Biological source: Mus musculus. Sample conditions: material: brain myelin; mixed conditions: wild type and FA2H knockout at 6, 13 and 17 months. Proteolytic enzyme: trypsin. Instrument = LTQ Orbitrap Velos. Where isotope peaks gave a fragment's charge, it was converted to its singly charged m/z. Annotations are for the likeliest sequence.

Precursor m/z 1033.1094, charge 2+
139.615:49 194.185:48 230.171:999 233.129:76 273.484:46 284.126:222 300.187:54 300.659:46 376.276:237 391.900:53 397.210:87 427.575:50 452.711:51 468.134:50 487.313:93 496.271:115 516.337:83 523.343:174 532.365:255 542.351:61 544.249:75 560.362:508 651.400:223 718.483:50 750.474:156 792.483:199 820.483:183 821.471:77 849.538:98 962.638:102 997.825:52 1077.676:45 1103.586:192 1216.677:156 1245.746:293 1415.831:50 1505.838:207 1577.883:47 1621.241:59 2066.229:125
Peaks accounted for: tag ion (230.17), internal PAD (284.13), y1 (376.28), internal PADI (397.21), y2 (523.34), a3 (532.37), b3-H2O (542.35), b3 (560.36), y3 (651.40), y4 (750.47), a5 (792.48), b5 (820.48), y5 (849.54), y6 (962.64), b8 (1103.59), b9 (1216.68), y9 (1245.75), y11 (1505.84)
Proposed peptides:
  TTK(+229.16)PYPADIVVQFK(+229.16) (almost certain)
Modifications: a TMT 6/10/11-plex tag on K3 and a TMT 6/10/11-plex tag on K14 | Chemical formula: C92[13C]8H159N19[15N]2O25 | Monoisotopic mass: 2064.2025 Da | Share of listed intensity explained: 76% | Source protein: Contactin-1 (Cntn1, P12960) | Residues: 236-249 | Observed mass: 2064.204 Da